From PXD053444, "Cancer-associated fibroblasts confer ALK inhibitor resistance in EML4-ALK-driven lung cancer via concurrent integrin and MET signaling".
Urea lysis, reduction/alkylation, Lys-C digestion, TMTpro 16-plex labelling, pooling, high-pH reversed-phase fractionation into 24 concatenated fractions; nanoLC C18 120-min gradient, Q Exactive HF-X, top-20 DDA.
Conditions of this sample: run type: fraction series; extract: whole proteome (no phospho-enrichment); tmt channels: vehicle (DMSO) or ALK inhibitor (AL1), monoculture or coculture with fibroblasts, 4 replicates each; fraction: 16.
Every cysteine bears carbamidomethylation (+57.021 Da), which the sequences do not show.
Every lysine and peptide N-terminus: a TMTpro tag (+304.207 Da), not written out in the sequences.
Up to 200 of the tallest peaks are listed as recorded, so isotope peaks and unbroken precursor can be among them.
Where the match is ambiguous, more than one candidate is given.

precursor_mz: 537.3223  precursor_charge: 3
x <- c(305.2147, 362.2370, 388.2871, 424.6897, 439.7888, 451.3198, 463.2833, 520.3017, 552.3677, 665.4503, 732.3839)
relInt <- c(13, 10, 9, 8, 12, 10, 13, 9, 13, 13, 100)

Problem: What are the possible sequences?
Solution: {"GTGPDGRITK": "99%"}

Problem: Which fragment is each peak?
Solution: 305.2147 [cleaved tag]; 362.2370 [b1]; 439.7888 [y5^2]; 451.3198 [y1]; 463.2833 [b2]; 520.3017 [b3]; 552.3677 [y2]; 665.4503 [y3]; 732.3839 [b5]

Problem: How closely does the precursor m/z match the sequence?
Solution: The error is +0.4 ppm, given a calculated m/z of 537.3221.

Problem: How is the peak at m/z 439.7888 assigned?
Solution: Peak m/z 439.7888 -> y5^2: the last 5 residues (GRITK), charge 2+.